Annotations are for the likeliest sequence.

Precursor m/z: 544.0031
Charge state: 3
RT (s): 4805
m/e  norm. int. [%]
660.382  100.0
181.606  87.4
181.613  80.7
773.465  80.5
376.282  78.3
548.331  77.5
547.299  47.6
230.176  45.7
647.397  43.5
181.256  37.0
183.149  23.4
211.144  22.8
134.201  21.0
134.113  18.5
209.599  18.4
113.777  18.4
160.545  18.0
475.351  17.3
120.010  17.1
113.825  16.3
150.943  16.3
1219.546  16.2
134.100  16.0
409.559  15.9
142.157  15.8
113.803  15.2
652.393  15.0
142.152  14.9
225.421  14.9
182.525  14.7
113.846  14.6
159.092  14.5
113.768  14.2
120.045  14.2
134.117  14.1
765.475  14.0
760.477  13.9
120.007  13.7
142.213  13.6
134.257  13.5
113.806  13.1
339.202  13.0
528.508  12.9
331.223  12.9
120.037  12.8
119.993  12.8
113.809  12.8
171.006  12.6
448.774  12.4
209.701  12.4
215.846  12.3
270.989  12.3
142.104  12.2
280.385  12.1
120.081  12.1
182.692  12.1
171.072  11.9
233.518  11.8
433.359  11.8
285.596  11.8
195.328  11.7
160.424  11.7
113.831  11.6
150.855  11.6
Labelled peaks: {"376.28": "y_1", "548.33": "y_3", "647.40": "y_4", "760.48": "y_5", "547.30": "b_3", "660.38": "b_4", "773.47": "b_5"}
Best match: [TMT6plex]-SETLLPLVGDK[TMT6plex] [99%]
Modifications: a TMT 6/10/11-plex tag on the N-terminus and a TMT 6/10/11-plex tag on K11 | Elemental formula: C68[13C]8H130N14[15N]2O22 | Calculated monoisotopic mass: 1628.9755 Da | Precursor error: +7.4 ppm | Bond coverage: 7 of 10 | Protein match: Sulfite reductase [NADPH] flavoprotein alpha-component (cysJ, Q8X7U1) | Protein positions: 338-348 | Organism: Escherichia coli

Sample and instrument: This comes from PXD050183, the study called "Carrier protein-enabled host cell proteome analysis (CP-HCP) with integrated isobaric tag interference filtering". The sample originates from Escherichia coli. Sample conditions: strain: DH5-alpha; material: cell lysate digest; medium: LB broth. Protease: trypsin. Instrument: Orbitrap Fusion, HCD.